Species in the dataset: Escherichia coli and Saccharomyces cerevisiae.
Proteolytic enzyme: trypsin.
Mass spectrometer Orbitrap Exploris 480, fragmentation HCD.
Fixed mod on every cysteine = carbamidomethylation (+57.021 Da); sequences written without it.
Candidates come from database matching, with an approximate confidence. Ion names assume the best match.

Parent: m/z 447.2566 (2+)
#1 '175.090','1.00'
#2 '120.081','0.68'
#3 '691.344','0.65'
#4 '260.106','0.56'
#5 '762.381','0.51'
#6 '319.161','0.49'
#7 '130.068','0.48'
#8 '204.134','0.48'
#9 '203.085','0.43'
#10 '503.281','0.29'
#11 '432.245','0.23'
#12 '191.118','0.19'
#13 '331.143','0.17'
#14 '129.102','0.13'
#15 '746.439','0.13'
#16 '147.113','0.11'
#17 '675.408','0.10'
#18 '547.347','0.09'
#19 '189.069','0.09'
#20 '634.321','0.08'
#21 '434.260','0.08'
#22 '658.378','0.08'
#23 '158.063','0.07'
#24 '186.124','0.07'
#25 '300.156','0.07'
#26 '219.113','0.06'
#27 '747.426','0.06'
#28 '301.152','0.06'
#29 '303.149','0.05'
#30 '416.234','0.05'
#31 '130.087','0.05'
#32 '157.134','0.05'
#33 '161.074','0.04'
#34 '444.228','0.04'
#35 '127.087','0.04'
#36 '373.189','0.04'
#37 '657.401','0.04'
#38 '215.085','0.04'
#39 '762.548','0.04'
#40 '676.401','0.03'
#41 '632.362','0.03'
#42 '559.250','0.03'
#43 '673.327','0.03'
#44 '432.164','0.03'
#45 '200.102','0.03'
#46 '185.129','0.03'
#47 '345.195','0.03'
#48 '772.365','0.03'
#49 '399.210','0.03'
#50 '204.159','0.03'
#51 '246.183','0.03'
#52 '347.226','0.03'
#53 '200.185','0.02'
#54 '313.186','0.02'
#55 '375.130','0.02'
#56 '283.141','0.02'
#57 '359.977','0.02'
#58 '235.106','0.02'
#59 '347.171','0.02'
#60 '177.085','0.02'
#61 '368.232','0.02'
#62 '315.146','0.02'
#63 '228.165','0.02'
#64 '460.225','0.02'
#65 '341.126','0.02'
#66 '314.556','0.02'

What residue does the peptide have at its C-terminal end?
K, that is, lysine.

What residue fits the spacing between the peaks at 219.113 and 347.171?
The gap equals 128.058 and corresponds to glutamine (Q), which has a residue mass of 128.059.

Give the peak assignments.
y1 147.113 | y2 246.183 | y3 347.226 | y4 434.260 | y5 547.347 | y6 675.408 | y7 746.439 | b2 219.113 | b3 347.171 | y1-H2O 129.102 | y1-NH3 130.087 | y6-H2O 657.401 | y6-NH3 658.378 | a2 191.118 | immonium F 120.081

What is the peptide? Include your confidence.
FAQLSTVK (99%)
Likely co-fragmented peptide: MAGMAIDGK, 2+, precursor 447.21. Ions: b2 203.085 | y2 204.134 | b3 260.106 | y3 319.161 | y4 432.245 | y5 503.281 | y6 634.321 | y7 691.344 | y8 762.381